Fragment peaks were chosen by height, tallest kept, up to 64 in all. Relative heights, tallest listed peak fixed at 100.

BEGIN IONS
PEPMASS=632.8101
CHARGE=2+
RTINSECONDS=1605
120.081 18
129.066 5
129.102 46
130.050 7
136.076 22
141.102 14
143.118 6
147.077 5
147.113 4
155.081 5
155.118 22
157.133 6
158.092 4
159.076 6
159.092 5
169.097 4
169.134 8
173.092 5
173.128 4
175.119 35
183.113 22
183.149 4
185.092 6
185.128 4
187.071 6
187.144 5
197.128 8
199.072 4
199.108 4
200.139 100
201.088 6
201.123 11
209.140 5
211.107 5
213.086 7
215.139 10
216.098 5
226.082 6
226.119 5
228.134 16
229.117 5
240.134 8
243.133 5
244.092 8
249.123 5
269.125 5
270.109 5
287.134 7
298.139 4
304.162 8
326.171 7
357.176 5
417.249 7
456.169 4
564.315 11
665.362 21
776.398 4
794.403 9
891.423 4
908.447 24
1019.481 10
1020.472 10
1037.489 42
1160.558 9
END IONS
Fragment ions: [(200.139, "a2"), (1037.489, "y8"), (175.119, "y1"), (908.447, "y7"), (665.362, "y5"), (120.081, "imm. F"), (228.134, "b2"), (564.315, "y4"), (1019.481, "y8-H2O"), (215.139, "internal IE-CO"), (1020.472, "y8-NH3"), (794.403, "y6"), (304.162, "y2"), (244.092, "internal EN"), (417.249, "y3"), (287.134, "y2-NH3"), (226.082, "internal EN-H2O"), (216.098, "internal EN-CO"), (357.176, "b3"), (211.107, "b2-NH3"), (243.133, "internal IE"), (249.123, "internal TF"), (891.423, "y7-NH3"), (158.092, "y1-NH3"), (776.398, "y6-H2O")]
Match: NIENETFIER (confidence 99%)
PTMs: none | Molecular formula: C54H85N15O20 | Precursor mass error: -3.1 ppm

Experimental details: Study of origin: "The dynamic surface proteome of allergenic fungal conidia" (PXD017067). Recorded for this sample: organism: Alternaria alternata; material: resting conidia. The protein sample was treated with trypsin for digestion. The peptides were measured on Q Exactive.